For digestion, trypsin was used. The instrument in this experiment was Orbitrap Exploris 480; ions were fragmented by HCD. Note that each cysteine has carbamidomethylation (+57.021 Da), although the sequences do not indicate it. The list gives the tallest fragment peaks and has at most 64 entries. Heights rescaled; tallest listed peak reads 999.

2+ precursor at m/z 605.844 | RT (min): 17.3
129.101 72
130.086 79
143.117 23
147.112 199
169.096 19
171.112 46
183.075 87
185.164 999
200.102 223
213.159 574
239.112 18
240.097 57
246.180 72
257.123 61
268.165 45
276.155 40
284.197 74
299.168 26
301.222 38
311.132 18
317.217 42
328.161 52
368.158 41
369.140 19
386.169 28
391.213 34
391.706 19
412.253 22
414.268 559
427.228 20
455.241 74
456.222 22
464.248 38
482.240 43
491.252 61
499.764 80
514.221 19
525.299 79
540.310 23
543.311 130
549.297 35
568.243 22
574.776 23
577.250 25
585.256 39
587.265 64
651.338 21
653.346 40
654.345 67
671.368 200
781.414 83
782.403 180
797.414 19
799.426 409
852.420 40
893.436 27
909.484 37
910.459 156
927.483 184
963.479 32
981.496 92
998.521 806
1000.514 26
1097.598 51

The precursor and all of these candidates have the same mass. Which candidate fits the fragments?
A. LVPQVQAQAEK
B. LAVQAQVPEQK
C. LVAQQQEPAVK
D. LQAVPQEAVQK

Best fit: C

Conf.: secure
Peak assignments:
  129.10 y1-H2O
  130.09 y1-NH3
  143.12 internal VA-CO
  147.11 y1
  169.10 internal PA
  171.11 internal VA
  185.16 a2
  200.10 internal AQ
  213.16 b2
  246.18 y2
  257.12 internal QQ
  268.17 internal PAV
  284.20 b3
  299.17 internal VAQ
  317.22 y3
  328.16 internal AQQ
  391.21 y7-H2O^2
  391.71 y7-NH3^2
  412.25 b4
  414.27 y4
  427.23 internal VAQQ
  455.24 y8-H2O^2
  464.25 y8^2
  491.25 y9-NH3^2
  499.76 y9^2
  514.22 internal QQQE
  525.30 y5-H2O
  540.31 b5
  543.31 y5
  549.30 y10^2
  651.34 b6-NH3
  654.35 y6-NH3
  671.37 y6
  781.41 y7-H2O
  782.40 y7-NH3
  797.41 b7
  799.43 y7
  910.46 y8-NH3
  927.48 y8
  981.50 y9-NH3
  998.52 y9
  1097.60 y10